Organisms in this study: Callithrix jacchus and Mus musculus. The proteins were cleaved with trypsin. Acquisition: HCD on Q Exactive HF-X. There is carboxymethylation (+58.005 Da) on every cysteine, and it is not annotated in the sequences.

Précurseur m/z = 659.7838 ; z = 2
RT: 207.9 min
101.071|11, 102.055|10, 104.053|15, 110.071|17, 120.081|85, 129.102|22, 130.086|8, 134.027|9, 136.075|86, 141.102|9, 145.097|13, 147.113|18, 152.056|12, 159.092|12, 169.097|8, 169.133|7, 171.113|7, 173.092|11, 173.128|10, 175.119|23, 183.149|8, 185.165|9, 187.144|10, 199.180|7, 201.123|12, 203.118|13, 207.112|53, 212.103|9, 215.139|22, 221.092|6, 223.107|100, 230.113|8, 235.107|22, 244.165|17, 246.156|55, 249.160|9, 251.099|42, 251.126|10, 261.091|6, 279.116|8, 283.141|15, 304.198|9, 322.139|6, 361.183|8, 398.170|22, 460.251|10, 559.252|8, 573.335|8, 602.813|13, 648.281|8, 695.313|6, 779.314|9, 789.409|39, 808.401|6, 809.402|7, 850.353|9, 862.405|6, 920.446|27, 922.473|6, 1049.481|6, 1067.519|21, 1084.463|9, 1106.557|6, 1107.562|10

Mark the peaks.
imm(Y) (136.075), imm(F) (120.081), a2 (207.112), y1-H2O (129.102), b2 (235.107), y1 (147.113), y2 (244.165), imm(M) (104.053), imm(W) (159.092), y7 (850.353), y6 (779.314), y9 (1084.463), y5 (648.281), y1-NH3 (130.086), b3 (322.139)

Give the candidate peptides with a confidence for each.
AYSFAMGCWPK
Certainty: 99%
Runners-up: none
Another precursor seems to contribute: SYFMESLVDAR [z=2] - y1 (175.119), y2 (246.156), y3 (361.183), b3 (398.170), y4 (460.251), y5 (573.335), y7 (789.409), y8 (920.446), y9 (1067.519)